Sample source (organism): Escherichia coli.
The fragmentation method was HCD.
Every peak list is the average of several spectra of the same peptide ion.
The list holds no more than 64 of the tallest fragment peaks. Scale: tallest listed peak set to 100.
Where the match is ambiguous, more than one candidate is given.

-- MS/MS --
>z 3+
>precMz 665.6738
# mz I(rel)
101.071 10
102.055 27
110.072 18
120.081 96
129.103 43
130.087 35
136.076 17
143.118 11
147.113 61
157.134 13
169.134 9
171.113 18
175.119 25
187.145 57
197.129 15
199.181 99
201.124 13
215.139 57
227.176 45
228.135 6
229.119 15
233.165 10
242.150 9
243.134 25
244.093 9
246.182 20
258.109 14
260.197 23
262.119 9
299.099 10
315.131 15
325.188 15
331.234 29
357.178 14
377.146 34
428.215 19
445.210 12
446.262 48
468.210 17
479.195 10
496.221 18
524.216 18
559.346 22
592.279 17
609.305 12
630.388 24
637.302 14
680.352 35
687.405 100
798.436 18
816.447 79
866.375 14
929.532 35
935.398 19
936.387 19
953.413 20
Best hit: FNN[Deamidated]FINDSLLEGAIDALK
Chance of being right: 80%
Alternative assignments: FN[Deamidated]NFINDSLLEGAIDALK (confidence 15%)
Peak assignments (best match):
102.055  E immonium
120.081  F immonium
129.103  y1-H2O
130.087  y1-NH3
147.113  y1
199.181  LL-CO internal
201.124  SL internal
215.139  LE-CO internal
227.176  LL internal
228.135  IN internal
229.119  ID internal
242.150  GAI internal
243.134  LE internal
258.109  EGA internal
260.197  y2
262.119  b2
331.234  y3
357.178  GAID internal
377.146  b3
446.262  y4
496.221  a4
524.216  b4
559.346  y5
609.305  a5
630.388  y6
637.302  b5
687.405  y7
798.436  y8-H2O
816.447  y8
866.375  b7
929.532  y9
935.398  b8-H2O
936.387  b8-H2O isotope